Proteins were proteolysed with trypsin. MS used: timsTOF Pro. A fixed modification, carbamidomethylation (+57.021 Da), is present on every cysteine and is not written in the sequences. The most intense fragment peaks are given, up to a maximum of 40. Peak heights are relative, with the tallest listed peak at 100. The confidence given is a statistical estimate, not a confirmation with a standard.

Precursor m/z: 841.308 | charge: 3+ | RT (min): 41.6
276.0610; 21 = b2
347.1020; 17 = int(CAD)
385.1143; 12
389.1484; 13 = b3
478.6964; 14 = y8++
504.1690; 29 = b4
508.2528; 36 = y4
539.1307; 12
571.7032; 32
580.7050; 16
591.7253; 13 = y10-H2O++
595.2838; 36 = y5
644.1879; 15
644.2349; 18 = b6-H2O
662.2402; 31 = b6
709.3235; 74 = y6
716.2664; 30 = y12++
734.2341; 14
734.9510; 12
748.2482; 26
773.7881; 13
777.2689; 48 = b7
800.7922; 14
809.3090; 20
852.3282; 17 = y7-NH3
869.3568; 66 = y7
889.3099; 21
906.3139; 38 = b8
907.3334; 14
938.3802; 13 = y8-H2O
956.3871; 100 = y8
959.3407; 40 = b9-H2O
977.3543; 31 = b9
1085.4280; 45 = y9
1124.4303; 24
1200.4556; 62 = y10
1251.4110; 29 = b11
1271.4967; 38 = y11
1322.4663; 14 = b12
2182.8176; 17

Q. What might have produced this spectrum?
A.
  DCLDGTDEANCADESCNSGEFR (near certain, 99%)

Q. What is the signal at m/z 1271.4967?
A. The ion y11 accounts for m/z 1271.4967: the last 11 residues (ADESCNSGEFR), charge 1+.

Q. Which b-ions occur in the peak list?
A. b2, b3, b4, b6, b7, b8, b9, b11 and b12.